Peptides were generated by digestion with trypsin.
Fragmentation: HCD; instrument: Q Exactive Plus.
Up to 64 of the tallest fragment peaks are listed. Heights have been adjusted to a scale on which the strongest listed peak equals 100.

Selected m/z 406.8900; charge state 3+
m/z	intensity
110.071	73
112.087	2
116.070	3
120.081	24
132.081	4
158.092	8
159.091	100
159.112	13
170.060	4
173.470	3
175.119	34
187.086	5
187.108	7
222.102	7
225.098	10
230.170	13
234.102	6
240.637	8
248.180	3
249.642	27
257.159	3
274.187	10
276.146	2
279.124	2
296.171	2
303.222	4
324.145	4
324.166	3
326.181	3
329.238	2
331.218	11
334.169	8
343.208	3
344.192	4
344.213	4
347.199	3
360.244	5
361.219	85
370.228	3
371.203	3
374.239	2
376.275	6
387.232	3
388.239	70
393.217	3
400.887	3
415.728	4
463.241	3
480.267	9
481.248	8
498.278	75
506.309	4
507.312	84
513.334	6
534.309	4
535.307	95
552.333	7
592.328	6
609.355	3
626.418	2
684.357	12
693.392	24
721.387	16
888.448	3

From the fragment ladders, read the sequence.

The 3+ precursor at m/z 406.8900 corresponds to a neutral mass of 1217.648 Da.

y series, reading in from the C-terminus, initial value water plus a proton (19.018):
y1 175.119: +156.101 = R
y2 274.187: +99.068 = V
y3 361.219: +87.032 = S
y4 498.278: +137.059 = H
y5 684.357: +186.079 = W
y7 888.448: +204.091 = possibly F + G
What remains between the final y ion and the whole peptide (MH+)? 330.21 = T with the terminal +229.16

b ladder, starting at 1.007 for a proton, read from the N-terminus:
b1 331.218: +330.211 = T with the terminal +229.16
b2 388.239: +57.021 = G
b3 535.307: +147.068 = F
b4 721.387: +186.080 = W

The peptide in the match is [+229.1629]-TGFWHSVR, at 1217.651 Da by calculation.

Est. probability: 99%
Assigned peaks:
110.071 → imm(H)
112.087 → imm(R-17)
120.081 → imm(F)
158.092 → y1-17
159.091 → imm(W)
159.112 → internal SV-28
175.119 → y1
187.108 → internal SV
225.098 → internal HS
230.170 → tag ion
240.637 → y4-18(2+)
249.642 → y4(2+)
257.159 → y2-17
274.187 → y2
303.222 → a1
324.145 → internal WH
324.166 → internal HSV
331.218 → b1
334.169 → y5-17(2+)
343.208 → y3-18
344.192 → y3-17
360.244 → a2
361.219 → y3
370.228 → b2-18
388.239 → b2
400.887 → precursor-18(3+)
480.267 → y4-18
481.248 → y4-17
498.278 → y4
507.312 → a3
535.307 → b3
684.357 → y5
693.392 → a4
721.387 → b4
888.448 → y7